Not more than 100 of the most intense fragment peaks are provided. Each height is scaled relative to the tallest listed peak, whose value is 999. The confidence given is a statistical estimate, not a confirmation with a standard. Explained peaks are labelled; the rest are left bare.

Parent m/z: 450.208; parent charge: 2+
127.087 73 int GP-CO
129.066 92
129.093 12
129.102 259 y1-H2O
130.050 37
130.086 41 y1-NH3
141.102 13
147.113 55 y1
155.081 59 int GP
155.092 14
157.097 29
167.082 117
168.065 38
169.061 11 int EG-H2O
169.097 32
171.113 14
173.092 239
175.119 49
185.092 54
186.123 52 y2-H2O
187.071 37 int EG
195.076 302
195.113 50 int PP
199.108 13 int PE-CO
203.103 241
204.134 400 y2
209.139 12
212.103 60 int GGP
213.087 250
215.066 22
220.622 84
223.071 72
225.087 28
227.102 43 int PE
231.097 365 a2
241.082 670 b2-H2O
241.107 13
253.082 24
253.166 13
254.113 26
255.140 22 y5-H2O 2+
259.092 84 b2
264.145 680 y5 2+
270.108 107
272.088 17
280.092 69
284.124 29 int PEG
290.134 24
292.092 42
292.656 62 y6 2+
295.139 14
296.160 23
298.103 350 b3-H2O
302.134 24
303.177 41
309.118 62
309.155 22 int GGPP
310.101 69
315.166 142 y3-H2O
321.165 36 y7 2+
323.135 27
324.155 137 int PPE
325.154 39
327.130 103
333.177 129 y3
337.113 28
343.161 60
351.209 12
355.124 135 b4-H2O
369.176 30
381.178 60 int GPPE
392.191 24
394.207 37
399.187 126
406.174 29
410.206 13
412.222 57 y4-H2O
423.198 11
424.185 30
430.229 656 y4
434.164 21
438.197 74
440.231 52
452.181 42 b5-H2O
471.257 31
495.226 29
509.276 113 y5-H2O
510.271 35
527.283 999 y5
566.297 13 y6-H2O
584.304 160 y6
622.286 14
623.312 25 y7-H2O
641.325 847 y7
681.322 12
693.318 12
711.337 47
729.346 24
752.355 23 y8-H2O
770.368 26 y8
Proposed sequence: EEGGPPEGK
ID confidence: 0.99
Intensity explained: 68% | Source protein: Filensin (BFSP1, Q06002)

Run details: This sample is of Bos taurus origin. Conditions of this sample: material: lens cortex (laser capture microdissected). Enzyme: trypsin. The fragmentation method was HCD, and the measurements were made on Q Exactive Plus.